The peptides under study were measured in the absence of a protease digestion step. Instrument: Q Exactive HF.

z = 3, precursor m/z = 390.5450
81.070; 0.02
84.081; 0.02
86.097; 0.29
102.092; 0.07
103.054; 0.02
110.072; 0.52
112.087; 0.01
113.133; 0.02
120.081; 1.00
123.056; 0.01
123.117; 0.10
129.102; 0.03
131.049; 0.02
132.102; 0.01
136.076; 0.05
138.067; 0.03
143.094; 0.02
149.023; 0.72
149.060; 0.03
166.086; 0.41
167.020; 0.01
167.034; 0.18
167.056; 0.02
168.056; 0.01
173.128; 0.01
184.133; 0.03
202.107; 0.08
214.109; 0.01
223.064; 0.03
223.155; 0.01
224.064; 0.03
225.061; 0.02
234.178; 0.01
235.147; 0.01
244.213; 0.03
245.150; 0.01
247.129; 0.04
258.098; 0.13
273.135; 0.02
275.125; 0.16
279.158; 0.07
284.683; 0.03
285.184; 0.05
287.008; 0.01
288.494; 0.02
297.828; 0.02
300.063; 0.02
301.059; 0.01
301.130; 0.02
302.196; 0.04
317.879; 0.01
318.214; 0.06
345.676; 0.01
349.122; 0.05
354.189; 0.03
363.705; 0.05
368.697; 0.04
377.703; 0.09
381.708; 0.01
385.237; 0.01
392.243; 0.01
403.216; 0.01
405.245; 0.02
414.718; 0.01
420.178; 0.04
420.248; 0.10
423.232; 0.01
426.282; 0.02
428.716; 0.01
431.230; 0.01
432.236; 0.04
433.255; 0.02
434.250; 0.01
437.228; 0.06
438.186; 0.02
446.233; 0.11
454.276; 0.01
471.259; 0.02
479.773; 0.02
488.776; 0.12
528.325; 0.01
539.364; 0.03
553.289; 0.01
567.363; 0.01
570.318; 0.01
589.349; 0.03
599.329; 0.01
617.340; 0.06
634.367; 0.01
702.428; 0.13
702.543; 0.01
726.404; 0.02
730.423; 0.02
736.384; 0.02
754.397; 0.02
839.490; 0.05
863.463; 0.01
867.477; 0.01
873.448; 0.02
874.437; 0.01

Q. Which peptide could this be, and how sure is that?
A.
1. HHYLRPSLF (prob. 95%)

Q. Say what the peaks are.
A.
imm(L/I)	86.097
imm(H)	110.072
imm(R-NH3)	112.087
imm(F)	120.081
imm(Y)	136.076
b2++	138.067
y1	166.086
a2	247.129
int. HY-CO	273.135
b2	275.125
int. HY	301.130
b5-NH3++	345.676
b5++	354.189
b3-H2O	420.178
int. YLR	433.255
b7-H2O++	437.228
b3	438.186
b7++	446.233
int. LRPS	454.276
int. HYLR	570.318
b7-H2O	873.448
b7-NH3	874.437